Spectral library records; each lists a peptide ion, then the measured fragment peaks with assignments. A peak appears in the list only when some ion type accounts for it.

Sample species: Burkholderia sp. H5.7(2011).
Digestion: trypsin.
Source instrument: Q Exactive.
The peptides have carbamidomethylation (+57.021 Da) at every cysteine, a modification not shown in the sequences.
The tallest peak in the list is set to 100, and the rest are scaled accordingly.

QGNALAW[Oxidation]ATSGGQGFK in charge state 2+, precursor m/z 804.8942
129.102(16) y1-H2O;147.113(12) y1;186.088(13) b2;243.109(13) internal GNA;283.103(77) b3-NH3;300.128(16) b3
354.140(100) b4-NH3;371.167(20) b4;467.225(23) b5-NH3;538.258(21) b6-NH3;593.295(15) y6;680.329(20) y7
781.383(41) y8;796.378(18) precursor-NH3++;852.414(53) y9;1036.479(69) y10-H2O;1054.478(47) y10;1055.498(16) b11-H2O
1125.528(74) y11;1238.606(14) y12
Match confidence: 90%

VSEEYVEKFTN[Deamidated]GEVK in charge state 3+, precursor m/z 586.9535
129.102(92) y1-H2O;130.087(28) y1-NH3;136.076(67) Imm-Y;147.113(54) y1;159.113(63) a2;169.097(21) b2-H2O
187.107(40) b2;189.086(18) internal SE-CO;199.072(13) internal SE-H2O;217.082(44) internal SE;246.181(53) y2;259.092(20) internal EE
265.117(13) internal EY-CO;293.112(13) internal EY;298.140(14) b3-H2O;346.123(46) internal SEE;404.144(11) internal EEY-H2O;422.154(12) internal EEY
432.246(42) y4;462.242(15) y8++;509.185(25) internal SEEY;547.271(44) y5;576.297(21) y10++;608.255(7) b5
648.322(41) y6;657.837(32) y11++;713.352(12) y12-H2O++;722.359(31) y12++;777.863(18) y13-H2O++;778.372(21) y7-NH3
786.879(34) y13++;795.387(58) y7;821.386(14) y14-H2O++;830.392(100) y14++;923.489(38) y8;1034.511(8) y9-H2O
1052.521(57) y9;1151.580(22) y10
Match confidence: 99%